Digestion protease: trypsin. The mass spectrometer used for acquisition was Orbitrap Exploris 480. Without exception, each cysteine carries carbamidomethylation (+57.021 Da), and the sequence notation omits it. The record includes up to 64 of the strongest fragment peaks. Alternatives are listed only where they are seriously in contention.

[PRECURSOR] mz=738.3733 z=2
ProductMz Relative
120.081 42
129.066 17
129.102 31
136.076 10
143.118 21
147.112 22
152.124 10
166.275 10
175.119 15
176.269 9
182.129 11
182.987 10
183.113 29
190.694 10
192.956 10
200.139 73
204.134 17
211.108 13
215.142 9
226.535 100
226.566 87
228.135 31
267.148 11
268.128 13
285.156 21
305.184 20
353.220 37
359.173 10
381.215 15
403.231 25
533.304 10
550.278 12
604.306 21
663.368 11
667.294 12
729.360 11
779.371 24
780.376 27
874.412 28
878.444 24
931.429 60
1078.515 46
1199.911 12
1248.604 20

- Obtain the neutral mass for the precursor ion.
  The neutral mass is 1474.732 Da, from (m/z − 1.00728) × 2.

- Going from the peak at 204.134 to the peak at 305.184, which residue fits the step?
  A difference of 101.050 is observed; it matches threonine (T), residue mass 101.048.

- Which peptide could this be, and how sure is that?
  QVGIFGPDEDLTGK (0.99)

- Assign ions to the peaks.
  120.081 imm. F, 129.102 y1-H2O, 147.112 y1, 200.139 a2, 204.134 y2, 211.108 b2-NH3, 228.135 b2, 267.148 b3-H2O, 268.128 b3-NH3, 285.156 b3, 305.184 y3, 381.215 b4-NH3, 533.304 y5, 729.360 prec-H2O++, 874.412 y8, 931.429 y9, 1078.515 y10, 1248.604 y12

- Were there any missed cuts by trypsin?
  It has none.

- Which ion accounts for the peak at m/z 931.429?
  It is y9 at m/z 931.429: the last 9 residues (GPDEDLTGK), charge 1+.

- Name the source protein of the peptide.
  Calcium-transporting ATPase (DAEQUDRAFT_814283, A0A165MC96, Daedalea quercina), residues 630 to 643; number of other genes with the same peptide: 1.

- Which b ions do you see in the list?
  b2 and b3.